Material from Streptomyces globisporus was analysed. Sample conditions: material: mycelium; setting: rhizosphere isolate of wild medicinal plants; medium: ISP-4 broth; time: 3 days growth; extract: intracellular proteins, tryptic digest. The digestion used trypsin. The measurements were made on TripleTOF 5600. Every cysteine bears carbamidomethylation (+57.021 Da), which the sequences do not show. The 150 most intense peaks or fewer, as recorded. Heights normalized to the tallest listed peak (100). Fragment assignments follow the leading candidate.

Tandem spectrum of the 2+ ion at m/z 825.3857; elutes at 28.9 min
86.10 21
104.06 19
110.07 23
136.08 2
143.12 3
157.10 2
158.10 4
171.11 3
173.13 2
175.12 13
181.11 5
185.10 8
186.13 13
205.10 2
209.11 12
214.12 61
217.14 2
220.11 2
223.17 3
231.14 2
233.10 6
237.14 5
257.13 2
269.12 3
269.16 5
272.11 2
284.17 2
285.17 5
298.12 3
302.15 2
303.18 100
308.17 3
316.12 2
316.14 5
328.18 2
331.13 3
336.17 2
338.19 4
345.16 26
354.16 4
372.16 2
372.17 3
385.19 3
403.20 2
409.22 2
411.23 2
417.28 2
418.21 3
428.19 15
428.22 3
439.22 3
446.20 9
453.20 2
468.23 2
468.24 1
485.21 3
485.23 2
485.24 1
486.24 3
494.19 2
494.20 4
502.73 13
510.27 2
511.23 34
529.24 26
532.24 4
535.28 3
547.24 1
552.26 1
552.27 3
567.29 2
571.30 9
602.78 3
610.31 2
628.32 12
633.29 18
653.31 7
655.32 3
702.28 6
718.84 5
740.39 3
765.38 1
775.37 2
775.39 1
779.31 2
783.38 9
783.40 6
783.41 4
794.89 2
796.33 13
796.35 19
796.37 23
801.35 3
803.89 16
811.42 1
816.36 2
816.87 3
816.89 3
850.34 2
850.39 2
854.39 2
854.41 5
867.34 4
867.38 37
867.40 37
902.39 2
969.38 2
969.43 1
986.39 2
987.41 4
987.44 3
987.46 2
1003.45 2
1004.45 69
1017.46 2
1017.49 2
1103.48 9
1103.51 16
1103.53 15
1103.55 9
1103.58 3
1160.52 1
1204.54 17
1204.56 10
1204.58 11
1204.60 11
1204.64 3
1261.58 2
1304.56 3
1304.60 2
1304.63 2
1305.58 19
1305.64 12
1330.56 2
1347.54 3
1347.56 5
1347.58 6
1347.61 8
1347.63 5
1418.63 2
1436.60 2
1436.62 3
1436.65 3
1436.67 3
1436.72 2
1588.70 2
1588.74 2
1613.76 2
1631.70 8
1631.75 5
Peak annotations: 86.10 [imm(L/I)] | 104.06 [imm(M)] | 110.07 [imm(H)] | 136.08 [imm(Y)] | 175.12 [y_1] | 186.13 [a_2] | 214.12 [b_2] | 237.14 [internal VH] | 285.17 [y_2-H2O] | 303.18 [y_2] | 308.17 [internal VHA] | 345.16 [b_3] | 409.22 [internal TVHA] | 418.21 [y_3] | 428.19 [b_4-H2O] | 446.20 [b_4] | 494.19 [internal YTND] | 502.73 [y_8++] | 529.24 [b_5-H2O] | 532.24 [y_4] | 547.24 [b_5] | 552.27 [y_9++] | 602.78 [y_10++] | 628.32 [b_6-H2O] | 633.29 [y_5] | 653.31 [y_11++] | 718.84 [y_12++] | 765.38 [b_7-H2O] | 775.37 [y_13++] | 783.38 [b_7] | 796.35 [y_6] | 816.87 [prec-NH3++] | 850.39 [y_7-NH3] | 854.41 [b_8] | 867.40 [y_7] | 987.44 [y_8-NH3] | 1004.45 [y_8] | 1017.49 [b_9] | 1103.53 [y_9] | 1204.58 [y_10] | 1305.64 [y_11] | 1330.56 [b_12-NH3] | 1347.61 [b_12] | 1418.63 [y_12-H2O] | 1436.65 [y_12]
Matches:
  [+43.0058]-GLMTTVHAYTNDQR (confidence 85%)
Mods: carbamylation on the N-terminus
Molecular formula: C68H108N22O24S
Calculated monoisotopic mass: 1648.7628 Da
Mass error: -3.6 ppm
Neutral mass: 1648.757 Da